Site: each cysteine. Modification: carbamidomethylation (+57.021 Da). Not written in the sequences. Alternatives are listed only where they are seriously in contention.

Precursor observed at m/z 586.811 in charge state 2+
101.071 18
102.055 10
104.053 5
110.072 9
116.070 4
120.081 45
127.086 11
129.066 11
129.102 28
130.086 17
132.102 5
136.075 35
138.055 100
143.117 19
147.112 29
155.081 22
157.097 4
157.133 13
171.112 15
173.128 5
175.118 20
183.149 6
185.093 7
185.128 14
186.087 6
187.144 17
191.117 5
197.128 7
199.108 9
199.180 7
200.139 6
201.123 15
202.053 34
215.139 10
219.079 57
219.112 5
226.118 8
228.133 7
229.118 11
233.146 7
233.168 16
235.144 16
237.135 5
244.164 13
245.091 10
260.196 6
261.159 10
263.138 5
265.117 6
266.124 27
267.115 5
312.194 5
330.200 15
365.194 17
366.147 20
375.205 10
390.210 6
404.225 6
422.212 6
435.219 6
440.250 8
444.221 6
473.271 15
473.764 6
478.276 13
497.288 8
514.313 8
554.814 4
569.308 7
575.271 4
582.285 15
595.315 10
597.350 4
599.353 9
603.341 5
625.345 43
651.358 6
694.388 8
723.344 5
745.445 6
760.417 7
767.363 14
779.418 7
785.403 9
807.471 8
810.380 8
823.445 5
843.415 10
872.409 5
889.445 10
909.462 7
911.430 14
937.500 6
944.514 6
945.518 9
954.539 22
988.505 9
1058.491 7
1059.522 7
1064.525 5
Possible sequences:
1. AM(ox)FIVHQPTL, probability 99%
PTMs: oxidation on M2 | Chemical formula: C54H85N13O14S | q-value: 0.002 | Organism: Marchantia polymorpha | Precursor neutral mass: 1171.607 Da | Cleavage: one end was not made by the enzyme | Order not shown by the fragments: A1-M2, H6-Q7
Fragment matches:
y_1 +L	132.10
y_2 +T	233.15
y_3 +P	330.20
y_5 +HQ	595.32
y_6 +V	694.39
y_7 +I	807.47
y_8 +F	954.54
b_2 +AM(ox)	219.08
b_3 +F	366.15
b_7	843.42
b_7(2+)	422.21
y_2-H2O	215.14
y_3-H2O	312.19
y_4-H2O	440.25
y_8-NH3	937.50
b_2-CH4SO	155.08
b_6-CH4SO	651.36
b_7-CH4SO	779.42
internal VHQ	365.19
internal IVHQ	478.28
internal FIVH	497.29
immonium Q	101.07
immonium M	104.05
immonium H	110.07
immonium F	120.08

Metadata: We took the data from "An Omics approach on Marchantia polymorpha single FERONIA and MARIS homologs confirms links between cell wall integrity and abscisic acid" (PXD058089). Sample species: Marchantia polymorpha. Sample conditions: run type: fraction series; material: thallus with rhizoids; pooled conditions: Tak-1, Tak-2, Mpfer-1, Mpmri-1; extract: strong cation exchange fractionation; fraction: SCX fraction 5. The protein sample was treated with trypsin for digestion. Measured on Q Exactive Plus (HCD).